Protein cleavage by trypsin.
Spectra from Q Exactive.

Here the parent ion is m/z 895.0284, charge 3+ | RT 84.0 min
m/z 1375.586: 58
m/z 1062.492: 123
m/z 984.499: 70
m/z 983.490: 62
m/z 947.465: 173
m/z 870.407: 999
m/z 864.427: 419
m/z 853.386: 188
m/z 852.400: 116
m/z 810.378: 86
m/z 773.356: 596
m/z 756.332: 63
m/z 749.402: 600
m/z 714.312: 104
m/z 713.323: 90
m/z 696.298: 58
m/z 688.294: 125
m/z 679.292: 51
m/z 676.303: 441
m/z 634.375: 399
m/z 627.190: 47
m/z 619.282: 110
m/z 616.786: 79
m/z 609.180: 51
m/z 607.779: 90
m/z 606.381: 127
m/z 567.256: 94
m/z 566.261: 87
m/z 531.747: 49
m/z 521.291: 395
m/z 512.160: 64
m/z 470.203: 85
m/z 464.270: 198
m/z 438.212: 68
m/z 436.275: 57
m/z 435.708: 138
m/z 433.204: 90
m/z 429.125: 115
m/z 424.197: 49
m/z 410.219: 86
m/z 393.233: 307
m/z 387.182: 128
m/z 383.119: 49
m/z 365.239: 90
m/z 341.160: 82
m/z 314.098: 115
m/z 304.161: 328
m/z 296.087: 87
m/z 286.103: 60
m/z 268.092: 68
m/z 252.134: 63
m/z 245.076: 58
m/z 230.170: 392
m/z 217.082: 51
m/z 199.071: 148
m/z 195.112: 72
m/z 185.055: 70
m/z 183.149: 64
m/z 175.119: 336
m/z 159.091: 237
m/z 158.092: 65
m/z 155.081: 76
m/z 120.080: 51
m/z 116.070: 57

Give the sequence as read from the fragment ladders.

In neutral form, the 3+ precursor at m/z 895.0284 has a mass of 2682.063 Da.

With water plus a proton (19.018) as the starting point, the y ladder from the C-terminus reads:
y1 175.119: +156.101 = R
y2 304.161: +129.042 = E
y3 433.204: +129.043 = E
y4 619.282: +186.078 = W
y5 676.303: +57.021 = G
y6 773.356: +97.053 = P
y7 870.407: +97.051 = P
y8 983.490: +113.083 = L/I
What is left from the last y ion to MH+: 1699.58 = an unassigned stretch

b ladder, starting at 1.007 for a proton, read from the N-terminus:
b1 393.233: +392.226 = Y with the terminal +229.16
b2 464.270: +71.037 = A
b3 521.291: +57.021 = G
b4 634.375: +113.084 = L/I
b5 749.402: +115.027 = D
b6 864.427: +115.025 = D

From b 864.427, y 983.490 and the neutral mass: 836.16 = an unassigned stretch

Together the steps give [+229.1629]-YAGLDD[gap 836.16]LPPGWEER, with each open stretch written as its mass. L stands for leucine or isoleucine, which have the same mass.

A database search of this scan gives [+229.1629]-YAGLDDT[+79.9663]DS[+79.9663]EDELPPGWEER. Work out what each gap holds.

- T[+79.9663]DS[+79.9663]EDE: calculated 836.151, observed 836.16
Total: 2682.061 Da calculated, 2682.063 Da from the precursor.

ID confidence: 0.99
Matched peaks:
y1: 175.119
y2: 304.161
y3: 433.204
y4: 619.282
y5: 676.303
y6: 773.356
y6++: 387.182
y7: 870.407
y7++: 435.708
y8: 983.490
b1: 393.233
b2: 464.270
b3: 521.291
b4: 634.375
b5: 749.402
b6: 864.427
y1-NH3: 158.092
y6-NH3: 756.332
y7-H2O: 852.400
y7-NH3: 853.386
y12-H3PO4++: 713.323
b7-H3PO4: 947.465
b8-H3PO4: 1062.492
a1: 365.239
a2: 436.275
a4: 606.381
internal PG: 155.081
internal PP: 195.112
internal ED-CO: 217.082
internal ED: 245.076
internal PPG: 252.134
internal PGW: 341.160
internal PPGW: 438.212
internal PGWE: 470.203
internal PPGWE: 567.256
internal PPGWEE: 696.298
W immonium: 159.091
whole tag: 230.170
y8 iso1: 984.499